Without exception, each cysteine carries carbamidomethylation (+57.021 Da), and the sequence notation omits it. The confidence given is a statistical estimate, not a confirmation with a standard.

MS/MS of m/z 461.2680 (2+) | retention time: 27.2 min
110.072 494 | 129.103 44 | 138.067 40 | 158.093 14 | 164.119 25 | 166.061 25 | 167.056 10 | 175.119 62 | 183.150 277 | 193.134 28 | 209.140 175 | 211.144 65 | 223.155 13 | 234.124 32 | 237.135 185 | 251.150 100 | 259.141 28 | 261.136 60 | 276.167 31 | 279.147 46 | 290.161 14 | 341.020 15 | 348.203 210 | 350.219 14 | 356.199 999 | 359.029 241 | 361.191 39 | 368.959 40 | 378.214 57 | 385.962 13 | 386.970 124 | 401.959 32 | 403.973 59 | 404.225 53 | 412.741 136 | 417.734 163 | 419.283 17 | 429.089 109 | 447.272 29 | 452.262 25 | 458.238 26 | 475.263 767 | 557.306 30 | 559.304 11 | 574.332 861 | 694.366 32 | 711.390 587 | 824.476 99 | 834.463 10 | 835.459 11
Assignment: PLHVAQTR (very high, 99%)
Calculated mass: 920.5192 Da | Explained intensity: 81% | Protein's organism: Homo sapiens | Measured neutral mass: 920.521 Da
What each peak is: 175.119 is y1; 276.167 is y2; 404.225 is y3; 475.263 is y4; 574.332 is y5; 711.390 is y6; 356.199 is y6^2; 824.476 is y7; 412.741 is y7^2; 211.144 is b2; 348.203 is b3; 447.272 is b4; 158.093 is y1-NH3; 259.141 is y2-NH3; 458.238 is y4-NH3; 557.306 is y5-NH3; 694.366 is y6-NH3; 193.134 is b2-H2O; 183.150 is a2; 452.262 is precursor-H2O^2; 209.140 is HV-CO internal; 223.155 is LH-CO internal; 237.135 is HV internal; 251.150 is LH internal; 350.219 is LHV internal; 110.072 is imm H

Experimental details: The sample comes from Homo sapiens. Fragmentation by HCD.